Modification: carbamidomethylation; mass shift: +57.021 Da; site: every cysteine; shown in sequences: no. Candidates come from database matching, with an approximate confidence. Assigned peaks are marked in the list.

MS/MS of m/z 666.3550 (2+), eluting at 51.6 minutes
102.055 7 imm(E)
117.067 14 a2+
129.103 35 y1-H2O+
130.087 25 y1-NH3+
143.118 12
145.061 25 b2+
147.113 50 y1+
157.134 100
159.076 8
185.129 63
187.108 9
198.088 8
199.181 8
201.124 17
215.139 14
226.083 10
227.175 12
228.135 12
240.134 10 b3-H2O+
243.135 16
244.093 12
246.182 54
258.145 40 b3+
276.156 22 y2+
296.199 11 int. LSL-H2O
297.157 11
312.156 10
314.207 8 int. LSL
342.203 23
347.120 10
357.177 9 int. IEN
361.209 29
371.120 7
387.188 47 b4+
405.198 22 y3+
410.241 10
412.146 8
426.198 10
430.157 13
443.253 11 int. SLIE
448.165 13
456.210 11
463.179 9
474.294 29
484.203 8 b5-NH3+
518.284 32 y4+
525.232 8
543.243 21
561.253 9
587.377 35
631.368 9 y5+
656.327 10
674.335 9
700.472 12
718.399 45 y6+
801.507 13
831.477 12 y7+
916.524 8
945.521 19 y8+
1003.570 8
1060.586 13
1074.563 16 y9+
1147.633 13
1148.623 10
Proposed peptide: SGIENLSLIEEK
Conf.: 0.90
Mods: none | Elemental formula: C57H98N14O22 | Explained intensity: 40% | Cleavages seen: 10 of 11 | Neutral mass: 1330.695 Da | Order not shown by the fragments: S1-G2
Probable second peptide in the scan: LASGSDTILLDVK, charge 2, m/z 666.38; its peaks: b2+ 185.129, y2+ 246.182, y3+ 361.209, y4+ 474.294, y5+ 587.377, y7+ 801.507, y9+ 1003.570, y10+ 1060.586

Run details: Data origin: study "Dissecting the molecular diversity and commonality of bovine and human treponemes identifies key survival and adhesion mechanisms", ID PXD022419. Sample conditions: material: cell pellet. Cleavage enzyme: trypsin. The mass spectrometer was Q Exactive.